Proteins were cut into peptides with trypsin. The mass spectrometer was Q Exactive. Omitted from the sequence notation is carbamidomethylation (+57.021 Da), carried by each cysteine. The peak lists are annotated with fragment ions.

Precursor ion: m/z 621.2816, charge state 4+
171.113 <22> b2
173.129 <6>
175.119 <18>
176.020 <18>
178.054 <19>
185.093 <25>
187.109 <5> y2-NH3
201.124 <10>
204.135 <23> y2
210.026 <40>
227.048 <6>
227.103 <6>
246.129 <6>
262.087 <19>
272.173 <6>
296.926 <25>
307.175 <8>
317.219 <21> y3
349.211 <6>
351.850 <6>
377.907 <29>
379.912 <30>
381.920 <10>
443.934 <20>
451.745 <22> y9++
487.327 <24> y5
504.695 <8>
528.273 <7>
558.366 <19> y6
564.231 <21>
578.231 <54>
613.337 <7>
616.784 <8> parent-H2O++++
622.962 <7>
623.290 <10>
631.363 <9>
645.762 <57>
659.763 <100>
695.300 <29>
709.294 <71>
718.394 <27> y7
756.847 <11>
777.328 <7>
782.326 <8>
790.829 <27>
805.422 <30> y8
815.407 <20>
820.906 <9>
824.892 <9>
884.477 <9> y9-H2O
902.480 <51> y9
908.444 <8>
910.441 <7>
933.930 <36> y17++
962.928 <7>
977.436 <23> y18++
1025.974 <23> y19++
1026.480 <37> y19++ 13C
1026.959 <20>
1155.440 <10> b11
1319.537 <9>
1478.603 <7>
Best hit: GITCPSPEGAFYVYPSCAGLIGK with a calcium ion in place of two protons (+37.947 Da) (unlocalised) (0.90)